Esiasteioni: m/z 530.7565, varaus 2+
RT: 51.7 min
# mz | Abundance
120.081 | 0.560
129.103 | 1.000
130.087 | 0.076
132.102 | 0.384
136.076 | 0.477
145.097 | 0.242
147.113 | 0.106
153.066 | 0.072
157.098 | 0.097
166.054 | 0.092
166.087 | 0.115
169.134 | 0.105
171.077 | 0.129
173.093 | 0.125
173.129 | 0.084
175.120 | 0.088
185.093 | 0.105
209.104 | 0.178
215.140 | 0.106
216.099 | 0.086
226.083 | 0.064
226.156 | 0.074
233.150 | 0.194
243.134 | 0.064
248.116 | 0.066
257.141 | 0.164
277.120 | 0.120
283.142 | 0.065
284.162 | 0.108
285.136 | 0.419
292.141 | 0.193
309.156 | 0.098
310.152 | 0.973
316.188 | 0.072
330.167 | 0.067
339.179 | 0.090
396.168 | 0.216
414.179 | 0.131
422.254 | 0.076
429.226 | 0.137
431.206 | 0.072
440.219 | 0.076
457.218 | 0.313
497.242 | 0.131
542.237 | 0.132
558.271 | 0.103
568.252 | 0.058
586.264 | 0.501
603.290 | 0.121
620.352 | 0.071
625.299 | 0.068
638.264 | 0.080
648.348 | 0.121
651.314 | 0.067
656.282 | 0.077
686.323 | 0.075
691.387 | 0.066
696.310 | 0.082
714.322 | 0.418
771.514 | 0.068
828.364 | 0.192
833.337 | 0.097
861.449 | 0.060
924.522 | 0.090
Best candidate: TAHFEQNTL
ID confidence: confident, 99%
Could also be: nothing close
Theoretical neutral mass: 1059.4985 Da
Error: -0.1 ppm
Intensity explained: 57%
Source protein: Zinc finger-containing ubiquitin peptidase 1 (ZUP1, Q96AP4)
Protein positions: 50-58
Species: Homo sapiens
Neutral mass: 1059.498 Da
Order not fixed by the main ion series: T1-A2
Peak annotations:
- 120.081: imm(F)
- 132.102: y1
- 145.097: a2
- 173.093: b2
- 209.104: AH internal
- 215.140: y2-H2O
- 216.099: NT internal
- 233.150: y2
- 257.141: HF-CO internal
- 277.120: FE internal
- 285.136: HF internal
- 292.141: b3-H2O
- 310.152: b3
- 330.167: y3-NH3
- 396.168: HFE-H2O internal
- 414.179: HFE internal
- 429.226: a4
- 457.218: b4
- 542.237: HFEQ internal
- 558.271: a5
- 568.252: b5-H2O
- 586.264: b5
- 686.323: a6
- 696.310: b6-H2O
- 714.322: b6
- 828.364: b7

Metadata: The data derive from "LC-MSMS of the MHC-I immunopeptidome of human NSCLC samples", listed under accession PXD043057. Taxon: Homo sapiens. Proteogenomic study of the MHC class I immunopeptidome of primary non-small cell lung cancer tumors, using sample-specific RNA-seq databases to identify MHC I-associated peptides and classify them as mutated or unmutated tumor antigens. All runs are tumor samples from individual patients, some injected twice, with no treatment or control groups. Sample conditions: material: lung tumor tissue; clinical group: non-small cell lung carcinoma; extract: MHC class I immunoprecipitation (W6/32), eluted peptides. Measurement was carried out with no protease digestion. Spectrometer: orbitrap.